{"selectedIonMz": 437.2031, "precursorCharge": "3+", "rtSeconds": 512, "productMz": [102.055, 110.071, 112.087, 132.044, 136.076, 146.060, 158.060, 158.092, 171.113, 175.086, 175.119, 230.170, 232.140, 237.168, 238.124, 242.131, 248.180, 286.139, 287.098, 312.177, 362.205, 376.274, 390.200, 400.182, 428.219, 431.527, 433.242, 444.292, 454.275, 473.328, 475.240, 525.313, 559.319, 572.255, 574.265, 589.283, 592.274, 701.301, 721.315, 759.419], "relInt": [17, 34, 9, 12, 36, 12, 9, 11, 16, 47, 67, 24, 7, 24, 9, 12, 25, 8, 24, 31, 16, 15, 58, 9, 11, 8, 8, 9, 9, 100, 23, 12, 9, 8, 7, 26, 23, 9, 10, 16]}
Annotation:
imm. E: 102.055
imm. H: 110.071
imm. R-NH3: 112.087
imm. Y: 136.076
y1-NH3: 158.092
y1: 175.119
whole tag: 230.170
y3++: 238.124
y2: 312.177
a1: 362.205
b1: 390.200
precursor-NH3+++: 431.527
y3: 475.240
y4-NH3: 572.255
b2-H2O: 574.265
y4: 589.283
b2: 592.274
y5-NH3: 701.301
b3: 721.315
Sequence: (+229.16)-C(+57.02)W(+15.99)ENYHR
ID confidence: 0.90
Mods: a TMT 6/10/11-plex tag on the N-terminus, carbamidomethylation on C1 and oxidation on W2; Precursor error: +0.2 ppm; Share of listed intensity explained: 52%; Bond coverage: 6 of 6; From protein: Adenylyl-sulfate reductase subunit alpha (DQK91_00230, A0A6P1ZPA3); Observed mass: 1308.587 Da

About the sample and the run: The analysed material came from Oceanidesulfovibrio marinus. Conditions of this sample: run type: fraction series; strain: CS1; material: cells. Digested with trypsin. Acquisition details: instrument Q Exactive Plus, fragmentation HCD.